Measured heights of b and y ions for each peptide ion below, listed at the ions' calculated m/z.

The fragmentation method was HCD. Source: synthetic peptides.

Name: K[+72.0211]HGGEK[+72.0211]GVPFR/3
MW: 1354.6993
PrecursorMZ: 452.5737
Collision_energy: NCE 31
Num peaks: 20
175.12 25 y(1)
210.12 22 y(3)++
291.14 1 b(5)++
322.19 8 y(2)
338.18 16 b(2)
388.23 1 y(6)++
391.20 6 b(6)++
395.20 3 b(3)
419.24 100 y(3)
419.71 10 b(7)++
452.75 5 y(7)++
469.24 2 b(8)++
518.31 5 y(4)
581.27 16 b(5)
591.30 1 b(10)++
775.45 1 y(6)
781.38 8 b(6)
838.41 28 b(7)
937.47 2 b(8)
1018.53 1 y(9)

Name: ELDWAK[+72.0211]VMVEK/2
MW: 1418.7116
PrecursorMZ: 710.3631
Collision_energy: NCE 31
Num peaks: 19
147.11 64 y(1)
243.13 22 b(2)
276.16 45 y(2)
358.16 21 b(3)
375.22 48 y(3)
438.75 1 y(7)++
506.26 55 y(4)
531.79 11 y(8)++
544.24 10 b(4)
605.33 57 y(5)
615.28 8 b(5)
805.45 84 y(6)
815.39 5 b(6)
876.49 100 y(7)
1045.50 7 b(8)
1062.57 37 y(8)
1144.57 3 b(9)
1177.59 53 y(9)
1290.68 2 y(10)

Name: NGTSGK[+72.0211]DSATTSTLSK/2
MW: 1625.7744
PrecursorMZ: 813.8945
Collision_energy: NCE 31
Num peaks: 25
147.11 35 y(1)
172.07 49 b(2)
234.14 91 y(2)
273.12 23 b(3)
347.23 39 y(3)
360.15 12 b(4)
448.28 19 y(4)
535.31 30 y(5)
590.26 6 b(12)++
605.81 10 y(11)++
617.29 11 b(6)
634.32 14 y(12)++
636.36 40 y(6)
728.36 26 y(14)++
732.32 8 b(7)
737.40 53 y(7)
808.44 47 y(8)
819.35 1 b(8)
895.47 82 y(9)
1010.50 100 y(10)
1179.51 7 b(12)
1210.62 30 y(11)
1267.64 41 y(12)
1354.67 32 y(13)
1455.72 12 y(14)

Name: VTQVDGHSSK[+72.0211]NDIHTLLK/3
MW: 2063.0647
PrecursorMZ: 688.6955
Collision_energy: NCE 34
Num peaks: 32
147.11 65 y(1)
187.14 10 y(3)++
201.12 67 b(2)
260.20 33 y(2)
306.20 6 y(5)++
329.18 25 b(3)
362.74 11 y(6)++
373.28 27 y(3)
428.25 6 b(4)
474.33 46 y(4)
577.33 8 y(9)++
611.39 55 y(5)
664.36 12 y(11)++
724.47 38 y(6)
732.89 20 y(12)++
737.36 16 b(7)
761.40 45 y(13)++
795.88 15 b(14)++
818.92 71 y(14)++
824.39 7 b(8)
839.50 13 y(7)
846.40 7 b(15)++
868.45 100 y(15)++
911.42 10 b(9)
932.48 36 y(16)++
953.54 27 y(8)
983.01 46 y(17)++
1153.66 18 y(9)
1240.69 28 y(10)
1327.72 54 y(11)
1340.61 6 b(12)
1636.83 5 y(14)

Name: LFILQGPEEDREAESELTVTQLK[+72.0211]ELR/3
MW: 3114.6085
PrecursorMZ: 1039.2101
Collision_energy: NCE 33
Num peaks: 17
175.12 61 y(1)
261.16 100 b(2)
288.20 62 y(2)
374.24 42 b(3)
417.25 7 y(3)
487.33 6 b(4)
617.36 8 y(4)
730.45 10 y(5)
858.50 10 y(6)
959.55 43 y(7)
987.53 20 y(16)++
1058.62 16 y(8)
1222.61 15 y(20)++
1251.12 25 y(21)++
1315.15 11 y(22)++
1350.19 14 b(23)++
1371.69 13 y(23)++

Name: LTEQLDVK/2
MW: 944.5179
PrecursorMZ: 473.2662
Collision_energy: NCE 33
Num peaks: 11
147.11 100 y(1)
215.14 52 b(2)
246.18 75 y(2)
344.18 4 b(3)
361.21 33 y(3)
472.24 9 b(4)
474.29 34 y(4)
585.32 21 b(5)
602.35 29 y(5)
731.39 59 y(6)
832.44 79 y(7)